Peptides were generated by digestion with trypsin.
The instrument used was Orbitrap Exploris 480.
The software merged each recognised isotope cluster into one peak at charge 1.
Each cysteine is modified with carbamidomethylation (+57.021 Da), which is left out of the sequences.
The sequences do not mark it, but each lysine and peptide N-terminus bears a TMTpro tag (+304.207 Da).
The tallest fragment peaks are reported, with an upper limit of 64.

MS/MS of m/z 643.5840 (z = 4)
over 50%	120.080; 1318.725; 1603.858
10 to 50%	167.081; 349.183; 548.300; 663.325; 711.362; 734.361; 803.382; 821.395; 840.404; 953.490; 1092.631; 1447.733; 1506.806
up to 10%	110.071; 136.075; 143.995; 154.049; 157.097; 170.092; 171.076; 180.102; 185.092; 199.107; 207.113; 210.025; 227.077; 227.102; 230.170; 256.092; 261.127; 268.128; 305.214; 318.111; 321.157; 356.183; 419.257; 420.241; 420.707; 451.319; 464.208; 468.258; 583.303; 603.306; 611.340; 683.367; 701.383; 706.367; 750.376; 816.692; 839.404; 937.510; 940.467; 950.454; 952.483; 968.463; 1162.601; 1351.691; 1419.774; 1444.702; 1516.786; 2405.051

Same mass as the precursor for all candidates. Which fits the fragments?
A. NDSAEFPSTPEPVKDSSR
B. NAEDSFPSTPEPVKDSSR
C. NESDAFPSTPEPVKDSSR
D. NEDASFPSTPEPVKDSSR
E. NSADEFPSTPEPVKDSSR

NEDASFPSTPEPVKDSSR, candidate D. b and y ions matched: 11 for A, 12 for B, 12 for C, 14 for D and 11 for E.

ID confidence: near certain, 99%
Assigned peaks: 120.08 = immonium F, 1318.73 = y9, 1603.86 = y12, 1092.63 = y7, 821.40 = b5, 803.38 = b5-H2O, 663.33 = b3, 734.36 = b4, 1506.81 = y11, 349.18 = y3, 548.30 = b2, 167.08 = int PS-H2O, 968.46 = b6, 1419.77 = y10, 227.10 = int PE, 419.26 = b1, 940.47 = a6, 611.34 = y8++, 157.10 = int PS-CO, 305.21 = whole tag, 950.45 = b6-H2O, 185.09 = int PS, 199.11 = int TP, 701.38 = y10-H2O++, 706.37 = a4, 464.21 = y4